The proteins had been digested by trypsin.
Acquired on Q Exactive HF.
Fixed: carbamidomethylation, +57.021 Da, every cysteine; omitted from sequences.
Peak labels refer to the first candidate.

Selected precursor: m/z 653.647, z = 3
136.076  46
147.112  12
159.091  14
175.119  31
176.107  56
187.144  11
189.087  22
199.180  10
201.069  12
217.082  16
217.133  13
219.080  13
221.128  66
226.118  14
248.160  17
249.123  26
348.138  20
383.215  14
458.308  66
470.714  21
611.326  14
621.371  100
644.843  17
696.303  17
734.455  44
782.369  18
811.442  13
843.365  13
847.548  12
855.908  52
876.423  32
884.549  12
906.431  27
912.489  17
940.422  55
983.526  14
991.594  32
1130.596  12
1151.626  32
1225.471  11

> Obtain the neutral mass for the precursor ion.
1957.919 Da, from (m/z − 1.00728) × 3.

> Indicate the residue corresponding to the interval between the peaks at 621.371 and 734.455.
The distance between the peaks is 113.084, which fits the residue mass of leucine or isoleucine (L/I), 113.084.

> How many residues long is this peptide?
It contains 16 residues.

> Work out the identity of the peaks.
136.076  imm Y
175.119  y1
221.128  a2
249.123  b2
458.308  y4
621.371  y5
644.843  y11(2+)
734.455  y6
782.369  y13(2+)
855.908  y14(2+)
906.431  y15(2+)
991.594  y9
1151.626  y10
1225.471  b10

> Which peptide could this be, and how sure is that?
1) FTFCDHCGSLLYGLIR [near certain, 99%]

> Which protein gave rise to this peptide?
Protein kinase C (A0A7M7M2H5), residues 271 to 286.

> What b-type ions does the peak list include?
b2 and b10.

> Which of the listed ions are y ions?
y1, y4, y5, y6, y9, y10, y11, y13, y14 and y15.

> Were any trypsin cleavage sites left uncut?
The peptide contains none.